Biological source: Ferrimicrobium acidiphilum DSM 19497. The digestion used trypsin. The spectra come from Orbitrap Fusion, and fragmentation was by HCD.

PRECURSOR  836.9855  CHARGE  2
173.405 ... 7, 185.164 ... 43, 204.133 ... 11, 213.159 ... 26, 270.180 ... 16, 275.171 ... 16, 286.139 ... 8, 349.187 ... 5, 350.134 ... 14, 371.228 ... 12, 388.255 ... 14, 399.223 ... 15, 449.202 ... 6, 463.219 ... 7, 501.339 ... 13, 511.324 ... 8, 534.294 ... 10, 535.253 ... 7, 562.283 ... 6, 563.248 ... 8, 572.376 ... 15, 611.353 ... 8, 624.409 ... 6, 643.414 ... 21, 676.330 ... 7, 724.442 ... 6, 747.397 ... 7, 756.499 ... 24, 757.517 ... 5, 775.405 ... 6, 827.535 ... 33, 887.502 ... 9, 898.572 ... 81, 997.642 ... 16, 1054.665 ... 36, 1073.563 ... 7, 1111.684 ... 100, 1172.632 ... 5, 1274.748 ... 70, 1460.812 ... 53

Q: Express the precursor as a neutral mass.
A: 1671.956 Da, obtained as 2 × (m/z − 1.00728).

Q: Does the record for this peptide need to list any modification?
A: No modification to report.

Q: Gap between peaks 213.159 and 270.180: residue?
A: Measured gap 57.021 versus residue mass 57.021: a match to glycine (G).

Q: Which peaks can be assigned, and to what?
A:
| m/z | ion |
|---|---|
| 204.133 | y2 +GK |
| 275.171 | y3 +A |
| 388.255 | y4 +L |
| 501.339 | y5 +L |
| 572.376 | y6 +A |
| 643.414 | y7 +A |
| 756.499 | y8 +L |
| 827.535 | y9 +A |
| 898.572 | y10 +A |
| 997.642 | y11 +V |
| 1054.665 | y12 +G |
| 1111.684 | y13 +G |
| 1274.748 | y14 +Y |
| 1460.812 | y16 +GE |
| 213.159 | b2 +LV |
| 270.180 | b3 +G |
| 399.223 | b4 +E |
| 562.283 | b5 +Y |
| 676.330 | b7 +GG |
| 775.405 | b8 +V |
| 1172.632 | b13 |
| 371.228 | y4-NH3 |
| 185.164 | a2 |
| 534.294 | a5 |
| 286.139 | int(VGE) |
| 350.134 | int(GEY) |
| 449.202 | int(VGEY) |

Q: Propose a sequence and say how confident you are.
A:
1) LVGEYGGVAALAALLAGK | near certain, 99%